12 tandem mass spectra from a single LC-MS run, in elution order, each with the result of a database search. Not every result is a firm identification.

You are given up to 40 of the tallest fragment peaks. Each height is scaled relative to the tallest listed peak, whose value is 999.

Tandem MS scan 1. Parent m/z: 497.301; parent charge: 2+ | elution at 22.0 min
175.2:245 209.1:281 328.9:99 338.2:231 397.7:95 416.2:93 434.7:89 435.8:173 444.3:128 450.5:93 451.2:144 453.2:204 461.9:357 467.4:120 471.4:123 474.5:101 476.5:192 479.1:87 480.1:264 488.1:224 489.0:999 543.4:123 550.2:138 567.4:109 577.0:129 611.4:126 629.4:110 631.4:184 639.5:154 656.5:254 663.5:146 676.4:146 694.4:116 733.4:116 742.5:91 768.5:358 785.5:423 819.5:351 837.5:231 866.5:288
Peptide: AHELVIRR
Confidence in the match: near certain
Other possibilities: none
Order not fixed by the main ion series: none
Assigned peaks:
175.2  y1
209.1  b2
328.9  y5²⁺
338.2  b3
444.3  y3
451.2  b4
461.9  y7²⁺
543.4  y4
550.2  b5
639.5  y5-NH3
656.5  y5
663.5  b6
768.5  y6-NH3
785.5  y6
819.5  b7

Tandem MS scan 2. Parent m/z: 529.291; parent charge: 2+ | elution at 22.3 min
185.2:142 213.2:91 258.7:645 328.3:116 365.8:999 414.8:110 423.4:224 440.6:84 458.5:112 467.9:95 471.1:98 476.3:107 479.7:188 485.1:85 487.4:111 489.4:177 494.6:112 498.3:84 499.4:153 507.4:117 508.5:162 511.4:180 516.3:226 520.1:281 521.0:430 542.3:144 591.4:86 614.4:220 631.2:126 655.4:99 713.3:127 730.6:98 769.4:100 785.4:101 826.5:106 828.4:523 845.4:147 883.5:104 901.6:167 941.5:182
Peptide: VLDVDQRGR
Confidence in the match: near certain
Other possibilities: none
Order not fixed by the main ion series: V1-L2, V4-D5, Q6-R7
Assigned peaks:
185.2  a2
213.2  b2
258.7  y4²⁺
328.3  b3
365.8  y6²⁺
423.4  y7²⁺
516.3  y4
542.3  b5
614.4  y5-NH3
713.3  y6-NH3
730.6  y6
826.5  b7
828.4  y7-NH3
845.4  y7
883.5  b8
941.5  y8-NH3

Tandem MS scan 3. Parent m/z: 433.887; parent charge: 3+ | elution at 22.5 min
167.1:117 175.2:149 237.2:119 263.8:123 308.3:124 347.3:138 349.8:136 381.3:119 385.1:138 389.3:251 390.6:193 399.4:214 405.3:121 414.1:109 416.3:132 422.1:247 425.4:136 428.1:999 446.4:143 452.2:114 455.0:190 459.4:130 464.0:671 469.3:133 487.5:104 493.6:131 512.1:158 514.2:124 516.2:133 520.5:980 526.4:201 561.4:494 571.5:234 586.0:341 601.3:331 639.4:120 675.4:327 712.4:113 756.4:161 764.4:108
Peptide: EMIERDHLTR
Confidence in the match: near certain
Other possibilities: none
Order not fixed by the main ion series: R5-D6, L8-T9
Assigned peaks:
175.2  y1
263.8  y4²⁺
389.3  y3
399.4  y6²⁺
428.1  parent-H2O³⁺
464.0  y7²⁺
520.5  y8²⁺
526.4  y4
586.0  y9²⁺

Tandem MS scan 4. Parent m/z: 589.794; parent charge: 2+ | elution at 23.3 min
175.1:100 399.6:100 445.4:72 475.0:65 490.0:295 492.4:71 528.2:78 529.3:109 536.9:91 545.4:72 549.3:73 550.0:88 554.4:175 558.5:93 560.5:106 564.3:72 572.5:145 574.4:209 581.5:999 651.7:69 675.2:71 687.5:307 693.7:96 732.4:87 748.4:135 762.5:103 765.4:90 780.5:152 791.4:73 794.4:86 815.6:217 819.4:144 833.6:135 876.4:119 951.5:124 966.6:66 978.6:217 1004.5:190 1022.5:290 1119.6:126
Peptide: RAWGYNAGQR
Confidence in the match: near certain
Other possibilities: none
Order not fixed by the main ion series: G4-Y5
Assigned peaks:
175.1  y1
528.2  y5-NH3
545.4  y5
748.4  b6
765.4  y7
791.4  a7
819.4  b7
876.4  b8
951.5  y8
1004.5  b9
1022.5  y9

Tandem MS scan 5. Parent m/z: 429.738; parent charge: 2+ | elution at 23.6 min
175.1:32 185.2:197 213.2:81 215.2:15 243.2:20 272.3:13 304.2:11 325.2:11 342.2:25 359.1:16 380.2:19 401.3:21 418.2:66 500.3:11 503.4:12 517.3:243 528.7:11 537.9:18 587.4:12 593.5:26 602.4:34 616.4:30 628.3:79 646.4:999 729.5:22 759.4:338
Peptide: VLEVNER
Confidence in the match: very likely
Other possibilities: none
Order not fixed by the main ion series: none
Assigned peaks:
175.1  y1
185.2  a2
213.2  b2
304.2  y2
342.2  b3
401.3  y3-NH3
418.2  y3
517.3  y4
628.3  y5-H2O
646.4  y5
759.4  y6

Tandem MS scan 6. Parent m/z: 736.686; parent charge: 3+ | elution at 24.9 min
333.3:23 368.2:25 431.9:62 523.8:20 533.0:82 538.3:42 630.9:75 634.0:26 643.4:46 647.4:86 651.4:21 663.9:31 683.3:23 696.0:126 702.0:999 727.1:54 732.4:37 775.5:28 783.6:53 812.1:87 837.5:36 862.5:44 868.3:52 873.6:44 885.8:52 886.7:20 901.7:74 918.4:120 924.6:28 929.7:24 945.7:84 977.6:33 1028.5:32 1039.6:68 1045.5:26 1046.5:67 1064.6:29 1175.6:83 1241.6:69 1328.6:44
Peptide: no reliable match

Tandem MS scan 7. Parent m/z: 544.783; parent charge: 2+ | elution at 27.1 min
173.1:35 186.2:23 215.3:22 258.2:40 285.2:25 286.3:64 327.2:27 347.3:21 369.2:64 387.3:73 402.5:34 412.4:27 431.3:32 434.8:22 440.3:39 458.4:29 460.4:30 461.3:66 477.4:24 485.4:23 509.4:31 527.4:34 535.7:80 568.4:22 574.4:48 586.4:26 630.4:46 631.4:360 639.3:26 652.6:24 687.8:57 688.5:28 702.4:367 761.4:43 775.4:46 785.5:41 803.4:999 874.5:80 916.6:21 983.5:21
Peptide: DGITGEEIVR
Confidence in the match: toss-up
Other possibilities: none
Assigned peaks:
173.1  b2
258.2  a3
286.3  b3
702.4  y6
785.5  y7-H2O
803.4  y7
916.6  y8

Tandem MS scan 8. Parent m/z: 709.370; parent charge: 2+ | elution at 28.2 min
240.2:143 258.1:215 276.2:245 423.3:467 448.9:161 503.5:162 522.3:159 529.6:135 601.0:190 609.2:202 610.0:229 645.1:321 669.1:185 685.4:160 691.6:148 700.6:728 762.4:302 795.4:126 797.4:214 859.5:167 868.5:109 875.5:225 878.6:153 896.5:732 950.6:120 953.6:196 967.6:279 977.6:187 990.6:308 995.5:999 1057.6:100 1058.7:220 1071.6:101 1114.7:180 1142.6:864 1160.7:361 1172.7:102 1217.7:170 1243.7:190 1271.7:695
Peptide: EAPDREVVVFEK
Confidence in the match: near certain
Other possibilities: none
Order not fixed by the main ion series: P3-D4, R5-V7
Assigned peaks:
258.1  y2-H2O
276.2  y2
423.3  y3
448.9  b8²⁺
503.5  y8²⁺
522.3  y4
645.1  y11²⁺
700.6  parent-H2O²⁺
797.4  b7
868.5  a8
878.6  b8-H2O
896.5  b8
977.6  b9-H2O
995.5  b9
1114.7  a10
1142.6  b10
1217.7  y10
1271.7  b11

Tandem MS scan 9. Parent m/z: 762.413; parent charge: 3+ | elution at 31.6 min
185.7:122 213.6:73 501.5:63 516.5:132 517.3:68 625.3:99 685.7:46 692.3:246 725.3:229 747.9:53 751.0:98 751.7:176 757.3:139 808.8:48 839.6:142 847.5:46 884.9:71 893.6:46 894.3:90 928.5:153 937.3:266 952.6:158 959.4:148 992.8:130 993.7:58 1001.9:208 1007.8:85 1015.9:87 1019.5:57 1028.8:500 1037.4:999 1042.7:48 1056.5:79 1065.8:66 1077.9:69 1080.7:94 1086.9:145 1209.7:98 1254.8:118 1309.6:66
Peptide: LVAESGLDALREPITERPYR
Confidence in the match: very likely
Other possibilities: none
Order not fixed by the main ion series: G6-L7, A9-E12, P13-Y19
Assigned peaks:
516.5  y8²⁺
625.3  y16³⁺
751.0  y12²⁺
808.8  y13²⁺
893.6  y15²⁺
928.5  y16-NH3²⁺ or y16-H2O²⁺
937.3  y16²⁺
992.8  y17-H2O²⁺ or y17-NH3²⁺
1001.9  y17²⁺
1037.4  y18²⁺
1056.5  b19²⁺
1086.9  y19²⁺
1254.8  b12

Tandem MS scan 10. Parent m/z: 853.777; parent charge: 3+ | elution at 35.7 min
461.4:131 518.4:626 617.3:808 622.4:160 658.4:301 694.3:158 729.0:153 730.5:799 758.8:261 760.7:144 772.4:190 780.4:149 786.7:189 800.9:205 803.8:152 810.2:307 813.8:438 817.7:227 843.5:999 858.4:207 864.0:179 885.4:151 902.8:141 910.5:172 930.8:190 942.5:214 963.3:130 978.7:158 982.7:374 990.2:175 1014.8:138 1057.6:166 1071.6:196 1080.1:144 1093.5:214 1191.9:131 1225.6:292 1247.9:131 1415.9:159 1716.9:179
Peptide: TC(cam)INDAGVKVSDIDEVILVGGQTR
Confidence in the match: very likely
Other possibilities: none
Order not fixed by the main ion series: T1-I3, N4-D5, A6-D14, E15-V16, G21-R24
Assigned peaks:
461.4  y4
518.4  y5
617.3  y6
658.4  b6-NH3
730.5  y7
843.5  y8
942.5  y9 or b9-NH3
963.3  b18-H2O²⁺
978.7  y19²⁺
1071.6  y10
1093.5  y21²⁺
1716.9  b16

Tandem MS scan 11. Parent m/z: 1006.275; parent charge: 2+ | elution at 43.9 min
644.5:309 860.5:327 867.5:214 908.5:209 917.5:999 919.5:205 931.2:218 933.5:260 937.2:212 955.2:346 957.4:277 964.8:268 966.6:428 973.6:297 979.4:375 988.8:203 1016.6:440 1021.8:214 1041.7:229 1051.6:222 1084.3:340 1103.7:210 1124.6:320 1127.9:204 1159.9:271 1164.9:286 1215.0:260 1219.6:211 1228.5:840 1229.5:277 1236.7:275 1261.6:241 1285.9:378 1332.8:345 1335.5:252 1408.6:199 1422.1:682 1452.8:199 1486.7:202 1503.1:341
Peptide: unassigned

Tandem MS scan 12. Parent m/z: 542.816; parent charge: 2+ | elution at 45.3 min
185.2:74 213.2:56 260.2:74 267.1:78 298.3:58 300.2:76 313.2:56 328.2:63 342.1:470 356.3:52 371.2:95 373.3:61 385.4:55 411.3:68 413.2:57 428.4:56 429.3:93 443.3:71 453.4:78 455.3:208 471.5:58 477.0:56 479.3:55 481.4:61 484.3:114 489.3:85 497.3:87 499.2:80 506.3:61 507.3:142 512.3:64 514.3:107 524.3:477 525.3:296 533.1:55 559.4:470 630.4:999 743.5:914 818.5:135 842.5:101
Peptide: no reliable match

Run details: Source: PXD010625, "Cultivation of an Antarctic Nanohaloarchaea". The study cultivates the Antarctic nanohaloarchaeon Candidatus Nanohaloarchaeum antarcticus and shows it depends on the haloarchaeal host Halorubrum lacusprofundi. Proteomics of an enrichment co-culture rich in the nanohaloarchaeon assessed its metabolic pathways and the very large SPEARE protein. Protein from one culture was separated by gel electrophoresis into molecular-weight slices, and each slice was analysed. Sample details: run type: fraction series; organism: Candidatus Nanohaloarchaeum antarcticus with Halorubrum lacusprofundi (enrichment co-culture); material: cells (whole cell protein extract); extract: SDS-PAGE gel slice, in-gel trypsin digest; fraction: gel slice 52-95 kDa. Digestion protease: trypsin. The experiment used Orbitrap Fusion Lumos as its mass spectrometer. Expect fragment mass errors of up to 0.5 m/z.